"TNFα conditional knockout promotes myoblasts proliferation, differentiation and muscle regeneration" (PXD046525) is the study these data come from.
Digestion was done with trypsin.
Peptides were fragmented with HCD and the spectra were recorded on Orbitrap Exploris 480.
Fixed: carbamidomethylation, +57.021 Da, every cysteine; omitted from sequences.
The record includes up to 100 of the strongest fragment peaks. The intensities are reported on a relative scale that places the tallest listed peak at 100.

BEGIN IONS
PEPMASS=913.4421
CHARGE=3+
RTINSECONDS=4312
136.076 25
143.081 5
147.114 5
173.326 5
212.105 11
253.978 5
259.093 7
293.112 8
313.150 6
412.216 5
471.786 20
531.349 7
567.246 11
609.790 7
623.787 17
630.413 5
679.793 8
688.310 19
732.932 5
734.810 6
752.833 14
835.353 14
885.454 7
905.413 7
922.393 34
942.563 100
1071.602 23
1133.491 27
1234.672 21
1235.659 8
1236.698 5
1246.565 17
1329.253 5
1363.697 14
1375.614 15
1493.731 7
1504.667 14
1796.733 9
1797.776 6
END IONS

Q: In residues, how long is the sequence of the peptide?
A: The peptide has 24 residues.

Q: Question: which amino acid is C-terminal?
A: Lysine (K)

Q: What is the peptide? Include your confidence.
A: AAYDREESPNLEEYEPNTVASLLK, high, 99%

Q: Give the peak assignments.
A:
147.114  y1
531.349  y5
630.413  y6
942.563  y9
471.786  y9 2+
1071.602  y10
1234.672  y11
1363.697  y12
143.081  b2
835.353  b7
922.393  b8
1133.491  b10
567.246  b10 2+
1246.565  b11
623.787  b11 2+
1375.614  b12
688.310  b12 2+
1504.667  b13
752.833  b13 2+
1796.733  b15
679.793  b12-NH3 2+
212.105  int(PN)
259.093  int(EE)
293.112  int(EY)
313.150  int(PNT)
412.216  int(SPNL)
136.076  immonium Y

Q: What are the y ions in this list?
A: y1, y5, y6, y9, y10, y11 and y12.